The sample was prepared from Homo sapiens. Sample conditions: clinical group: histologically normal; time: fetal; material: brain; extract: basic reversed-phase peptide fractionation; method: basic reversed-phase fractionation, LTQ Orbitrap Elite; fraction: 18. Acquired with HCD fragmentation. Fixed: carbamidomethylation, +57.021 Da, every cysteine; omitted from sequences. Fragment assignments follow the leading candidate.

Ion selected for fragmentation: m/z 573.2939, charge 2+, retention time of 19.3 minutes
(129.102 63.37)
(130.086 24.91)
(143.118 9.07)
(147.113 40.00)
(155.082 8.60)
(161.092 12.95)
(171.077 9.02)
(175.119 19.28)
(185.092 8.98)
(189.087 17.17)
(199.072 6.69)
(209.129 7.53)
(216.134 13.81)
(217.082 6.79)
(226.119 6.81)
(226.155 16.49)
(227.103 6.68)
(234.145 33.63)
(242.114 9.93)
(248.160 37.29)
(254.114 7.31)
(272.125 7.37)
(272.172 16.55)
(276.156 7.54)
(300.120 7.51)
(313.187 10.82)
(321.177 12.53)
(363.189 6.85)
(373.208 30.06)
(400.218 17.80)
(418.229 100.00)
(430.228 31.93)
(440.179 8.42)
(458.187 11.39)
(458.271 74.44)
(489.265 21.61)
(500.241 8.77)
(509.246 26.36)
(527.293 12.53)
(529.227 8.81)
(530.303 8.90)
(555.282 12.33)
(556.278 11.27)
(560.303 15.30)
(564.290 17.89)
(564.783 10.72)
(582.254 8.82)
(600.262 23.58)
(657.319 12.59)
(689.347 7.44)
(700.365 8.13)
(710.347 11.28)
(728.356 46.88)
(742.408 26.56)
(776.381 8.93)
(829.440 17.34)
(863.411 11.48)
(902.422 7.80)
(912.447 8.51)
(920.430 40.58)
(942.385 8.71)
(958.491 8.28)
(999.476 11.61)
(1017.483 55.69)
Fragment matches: 129.102: y1-H2O, 130.086: y1-NH3, 147.113: y1, 155.082: PG internal, 185.092: PS internal, 189.087: SE-CO internal, 199.072: SE-H2O internal, 209.129: b2-NH3, 216.134: y2-H2O, 217.082: SE internal, 226.155: b2, 234.145: y2, 242.114: PGS internal, 254.114: EAA-H2O internal, 272.125: EAA internal, 321.177: y3, 400.218: y4-H2O, 418.229: y4, 458.187: PGSSE internal, 489.265: y5, 500.241: b11^2, 509.246: y11^2, 529.227: PGSSEA internal, 560.303: y6, 564.290: prec-H2O^2, 564.783: prec-NH3^2, 657.319: b7, 689.347: y7, 700.365: a8, 710.347: b8-H2O, 728.356: b8, 776.381: y8, 863.411: y9, 902.422: y10-H2O, 912.447: b10, 920.430: y10, 999.476: b11, 1017.483: y11
Assignment: KPGSSEAAPSSK 99%
Modified residues: none | Precursor mass error: +0.7 ppm | Bonds covered: 11 of 11 | From protein: Brain acid soluble protein 1 (BASP1, P80723) | Organism: Homo sapiens | Precursor neutral mass: 1144.573 Da